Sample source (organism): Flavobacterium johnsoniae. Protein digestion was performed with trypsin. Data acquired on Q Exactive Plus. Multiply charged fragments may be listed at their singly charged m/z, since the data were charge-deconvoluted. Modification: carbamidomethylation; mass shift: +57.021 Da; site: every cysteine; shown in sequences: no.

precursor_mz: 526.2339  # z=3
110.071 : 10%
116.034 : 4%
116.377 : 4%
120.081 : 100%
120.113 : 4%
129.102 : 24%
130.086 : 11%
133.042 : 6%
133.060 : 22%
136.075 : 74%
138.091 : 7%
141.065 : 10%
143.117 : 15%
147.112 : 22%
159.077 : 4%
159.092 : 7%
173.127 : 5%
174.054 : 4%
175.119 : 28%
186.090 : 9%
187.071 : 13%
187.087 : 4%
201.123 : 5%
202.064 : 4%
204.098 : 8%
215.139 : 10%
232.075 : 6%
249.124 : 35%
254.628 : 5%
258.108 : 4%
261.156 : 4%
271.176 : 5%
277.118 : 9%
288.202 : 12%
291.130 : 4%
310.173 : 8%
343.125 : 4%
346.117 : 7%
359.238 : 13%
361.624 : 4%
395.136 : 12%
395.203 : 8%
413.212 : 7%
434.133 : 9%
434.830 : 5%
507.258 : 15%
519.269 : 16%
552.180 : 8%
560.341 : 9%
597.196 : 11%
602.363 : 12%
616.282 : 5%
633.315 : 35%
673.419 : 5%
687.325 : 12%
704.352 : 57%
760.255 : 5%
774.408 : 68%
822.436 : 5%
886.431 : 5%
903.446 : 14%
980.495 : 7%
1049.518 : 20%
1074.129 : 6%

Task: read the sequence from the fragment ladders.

The precursor sits at m/z 526.2339 with charge 3+, so the neutral mass is 1575.680 Da.

The y-ion series, read from the C-terminus, with a start of 19.018 (water plus a proton):
y1 175.119: +156.101 = R
y2 288.202: +113.083 = L/I
y3 359.238: +71.036 = A
y4 519.269: +160.031 = C(+57.02)
y5 633.315: +114.046 = N
y6 704.352: +71.037 = A
y8 980.495: +276.143 = a gap, perhaps L/I + Y
MH+ - last y ion: 596.19 = a stretch that the mass alone does not identify

b series, read from the N-terminus, beginning at a proton (1.007):
b? 434.133: +433.126 = a stretch that the mass alone does not identify
b? 597.196: +163.063 = Y
b? 760.255: +163.059 = Y

From b 760.255, y 704.352 and the neutral mass: 113.09 = L/I

These singly charged ions give only part of the sequence: [433.126]YYLANCALR. L is written for L/I.

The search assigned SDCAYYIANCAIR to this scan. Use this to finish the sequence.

- SDC[Carbamidomethyl]A: calculated 433.127, observed 433.126
The peptide's calculated mass is 1575.681 Da.

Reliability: confident
Annotated peaks:
175.119 y(1)
288.202 y(2)
359.238 y(3)
519.269 y(4)
633.315 y(5)
704.352 y(6)
980.495 y(8)
434.133 b(4)
597.196 b(5)
760.255 b(6)
271.176 y(2)-NH3
616.282 y(5)-NH3
687.325 y(6)-NH3
346.117 int. ANC
395.136 int. CAY
133.042 immonium C(cam)
136.075 immonium Y